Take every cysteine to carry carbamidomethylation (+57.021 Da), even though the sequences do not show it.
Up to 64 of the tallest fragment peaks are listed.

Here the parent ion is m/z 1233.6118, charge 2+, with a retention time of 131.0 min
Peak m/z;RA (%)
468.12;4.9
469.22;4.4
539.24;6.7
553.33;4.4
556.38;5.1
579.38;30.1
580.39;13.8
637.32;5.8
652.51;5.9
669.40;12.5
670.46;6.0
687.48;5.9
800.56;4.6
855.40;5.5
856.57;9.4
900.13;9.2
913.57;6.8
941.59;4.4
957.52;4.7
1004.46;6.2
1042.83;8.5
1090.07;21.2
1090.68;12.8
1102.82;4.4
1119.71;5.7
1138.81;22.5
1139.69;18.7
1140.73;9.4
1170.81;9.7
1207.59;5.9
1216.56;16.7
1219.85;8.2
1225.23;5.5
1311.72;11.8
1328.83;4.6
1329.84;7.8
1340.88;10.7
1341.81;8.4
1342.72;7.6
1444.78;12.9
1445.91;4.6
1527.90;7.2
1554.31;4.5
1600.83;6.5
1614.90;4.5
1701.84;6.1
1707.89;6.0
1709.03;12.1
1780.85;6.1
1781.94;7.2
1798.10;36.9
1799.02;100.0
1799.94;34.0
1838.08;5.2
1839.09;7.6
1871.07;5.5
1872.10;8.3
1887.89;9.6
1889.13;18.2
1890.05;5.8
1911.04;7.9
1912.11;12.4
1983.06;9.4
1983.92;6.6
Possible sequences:
  QCPVALPSSWSDPADLYPPIPR (90%)
Molecular formula: C112H168N28O33S
Calculated monoisotopic mass: 2465.2049 Da
Precursor mass error: +1.7 ppm
Intensity explained: 34%
Source protein: Acetoin utilization protein AcuC (acuC, P39067)
Residues: 339-360
Order taken from the database: Q1-A5, P7-W10, S11-D12, P13-Y17, P18-R22
Assigned peaks: 468.12: b4-NH3, 539.24: b5-NH3, 556.38: b5, 579.38: y5, 580.39: y5 isotope, 652.51: b6-NH3, 669.40: b6, 670.46: b6 isotope, 1138.81: y10, 1139.69: y10 isotope, 1311.72: b12-NH3, 1328.83: b12, 1340.88: y12, 1341.81: y12 isotope, 1707.89: b16-NH3, 1780.85: y16-NH3, 1781.94: y16-NH3 isotope, 1798.10: y16, 1871.07: b17-NH3, 1887.89: b17, 1911.04: y17

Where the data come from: Sample species: Bacillus subtilis subsp. subtilis str. 168. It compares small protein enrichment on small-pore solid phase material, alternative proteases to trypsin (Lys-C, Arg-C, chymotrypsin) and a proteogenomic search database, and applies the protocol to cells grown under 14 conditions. The sample: strain: 168 trp+; material: cells; extract: trypsin digest; method: LTQ Orbitrap Elite, CID. Digestion of the proteins employed trypsin. Which fragmentation method? CID. MS2 resolution: low (0.5 m/z tolerance).